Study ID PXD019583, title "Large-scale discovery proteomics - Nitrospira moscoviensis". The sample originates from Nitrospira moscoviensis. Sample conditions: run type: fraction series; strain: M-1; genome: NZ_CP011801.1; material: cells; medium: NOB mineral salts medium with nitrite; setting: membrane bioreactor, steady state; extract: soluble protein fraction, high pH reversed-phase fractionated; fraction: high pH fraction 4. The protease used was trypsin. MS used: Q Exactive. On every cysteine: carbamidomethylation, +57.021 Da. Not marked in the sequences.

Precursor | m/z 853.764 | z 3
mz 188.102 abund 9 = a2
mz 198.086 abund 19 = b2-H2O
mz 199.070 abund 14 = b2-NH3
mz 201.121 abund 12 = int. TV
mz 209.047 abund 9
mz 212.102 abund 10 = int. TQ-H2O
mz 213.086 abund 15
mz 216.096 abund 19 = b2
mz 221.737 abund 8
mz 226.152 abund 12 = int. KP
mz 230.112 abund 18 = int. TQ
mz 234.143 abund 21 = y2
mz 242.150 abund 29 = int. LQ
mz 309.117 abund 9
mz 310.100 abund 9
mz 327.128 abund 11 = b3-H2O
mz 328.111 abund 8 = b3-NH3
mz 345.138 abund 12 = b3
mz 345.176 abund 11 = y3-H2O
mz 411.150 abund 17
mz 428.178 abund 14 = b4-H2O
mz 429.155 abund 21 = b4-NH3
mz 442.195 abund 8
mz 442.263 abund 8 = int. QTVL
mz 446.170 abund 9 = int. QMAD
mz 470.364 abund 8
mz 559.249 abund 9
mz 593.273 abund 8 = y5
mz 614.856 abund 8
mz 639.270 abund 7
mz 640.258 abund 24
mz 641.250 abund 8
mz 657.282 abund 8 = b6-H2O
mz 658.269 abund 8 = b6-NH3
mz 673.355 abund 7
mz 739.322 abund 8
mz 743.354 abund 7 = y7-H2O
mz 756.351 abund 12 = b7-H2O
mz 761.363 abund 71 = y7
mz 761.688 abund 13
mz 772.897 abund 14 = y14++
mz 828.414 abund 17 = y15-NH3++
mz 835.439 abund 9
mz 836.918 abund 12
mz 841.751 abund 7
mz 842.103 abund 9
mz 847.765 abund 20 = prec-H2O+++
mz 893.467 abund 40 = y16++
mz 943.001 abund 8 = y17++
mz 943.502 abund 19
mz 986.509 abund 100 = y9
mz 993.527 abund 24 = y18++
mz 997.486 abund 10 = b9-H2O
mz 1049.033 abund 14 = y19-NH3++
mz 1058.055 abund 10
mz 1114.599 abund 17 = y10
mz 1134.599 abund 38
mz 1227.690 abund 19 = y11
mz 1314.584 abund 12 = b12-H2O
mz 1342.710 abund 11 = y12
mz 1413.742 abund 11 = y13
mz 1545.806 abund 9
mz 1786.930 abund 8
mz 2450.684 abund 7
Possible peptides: {"QSETQTVLQMADLKPKPATEESK": "confident, 99%"}
Mods: none
Elemental formula: C108H183N29O40S
Monoisotopic mass: 2558.2898 Da
Matched intensity: 70%
Species: Nitrospira moscoviensis
Residues whose order the peaks leave open: Q1-S2, T4-Q5, L8-Q9, P15-K16, P17-A18, T19-E21, S22-K23